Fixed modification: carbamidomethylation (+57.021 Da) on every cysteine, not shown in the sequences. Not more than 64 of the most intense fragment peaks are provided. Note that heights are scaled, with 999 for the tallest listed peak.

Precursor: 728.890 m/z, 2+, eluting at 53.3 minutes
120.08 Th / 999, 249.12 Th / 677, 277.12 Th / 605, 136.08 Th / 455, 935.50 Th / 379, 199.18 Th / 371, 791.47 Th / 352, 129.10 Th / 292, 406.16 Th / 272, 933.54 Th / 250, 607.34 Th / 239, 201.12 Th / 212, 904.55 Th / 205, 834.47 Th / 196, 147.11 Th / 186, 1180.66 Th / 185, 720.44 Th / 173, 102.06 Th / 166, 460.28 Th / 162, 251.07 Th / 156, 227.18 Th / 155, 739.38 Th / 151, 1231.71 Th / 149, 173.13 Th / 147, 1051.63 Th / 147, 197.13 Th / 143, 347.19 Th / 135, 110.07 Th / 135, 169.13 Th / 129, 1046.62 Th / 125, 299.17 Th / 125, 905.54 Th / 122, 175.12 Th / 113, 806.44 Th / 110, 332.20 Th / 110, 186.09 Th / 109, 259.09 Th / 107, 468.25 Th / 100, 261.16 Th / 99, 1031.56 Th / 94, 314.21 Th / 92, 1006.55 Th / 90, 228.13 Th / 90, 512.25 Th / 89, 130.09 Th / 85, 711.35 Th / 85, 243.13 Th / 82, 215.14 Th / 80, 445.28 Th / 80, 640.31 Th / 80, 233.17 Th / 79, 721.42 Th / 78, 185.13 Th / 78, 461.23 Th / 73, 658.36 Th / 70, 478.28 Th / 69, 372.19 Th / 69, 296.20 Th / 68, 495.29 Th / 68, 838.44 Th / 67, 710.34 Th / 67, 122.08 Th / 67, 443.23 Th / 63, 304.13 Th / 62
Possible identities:
1. FEEFLAIFLAEK [high, 99%]
Chemical formula: C72H105N13O19
Calculated mass: 1455.7650 Da
Intensity explained: 48%
Cleavages seen: 8 of 11
Order not shown by the fragments: F1-E2, A6-I7, A10-E11
Peaks accounted for:
120.08 Th / 999 [immonium F], 249.12 Th / 677 [a_2], 277.12 Th / 605 [b_2], 136.08 Th / 455 [?], 935.50 Th / 379 [?], 199.18 Th / 371 [?], 791.47 Th / 352 [y_7], 129.10 Th / 292 [y_1-H2O], 406.16 Th / 272 [b_3], 933.54 Th / 250 [?], 607.34 Th / 239 [y_5], 201.12 Th / 212 [?], 904.55 Th / 205 [y_8], 834.47 Th / 196 [?], 147.11 Th / 186 [y_1], 1180.66 Th / 185 [y_10], 720.44 Th / 173 [?], 102.06 Th / 166 [immonium E], 460.28 Th / 162 [y_4], 251.07 Th / 156 [?], 227.18 Th / 155 [?], 739.38 Th / 151 [?], 1231.71 Th / 149 [?], 173.13 Th / 147 [?], 1051.63 Th / 147 [y_9], 197.13 Th / 143 [?], 347.19 Th / 135 [y_3], 110.07 Th / 135 [?], 169.13 Th / 129 [?], 1046.62 Th / 125 [?], 299.17 Th / 125 [?], 905.54 Th / 122 [?], 175.12 Th / 113 [?], 806.44 Th / 110 [?], 332.20 Th / 110 [int FLA], 186.09 Th / 109 [?], 259.09 Th / 107 [int EE], 468.25 Th / 100 [?], 261.16 Th / 99 [int FL], 1031.56 Th / 94 [?], 314.21 Th / 92 [?], 1006.55 Th / 90 [?], 228.13 Th / 90 [?], 512.25 Th / 89 [?], 130.09 Th / 85 [y_1-NH3], 711.35 Th / 85 [?], 243.13 Th / 82 [?], 215.14 Th / 80 [?], 445.28 Th / 80 [int FLAI], 640.31 Th / 80 [?], 233.17 Th / 79 [int FL-CO], 721.42 Th / 78 [?], 185.13 Th / 78 [int LA], 461.23 Th / 73 [?], 658.36 Th / 70 [?], 478.28 Th / 69 [?], 372.19 Th / 69 [?], 296.20 Th / 68 [?], 495.29 Th / 68 [?], 838.44 Th / 67 [?], 710.34 Th / 67 [?], 122.08 Th / 67 [?], 443.23 Th / 63 [?], 304.13 Th / 62 [?]

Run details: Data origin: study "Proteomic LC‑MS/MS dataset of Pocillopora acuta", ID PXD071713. Sample source (organism): Pocillopora acuta. Experimental condition: material: whole larvae (pool of 10); time: stage 4 settler. For digestion, trypsin was used. Recorded with HCD fragmentation (instrument: Q Exactive HF).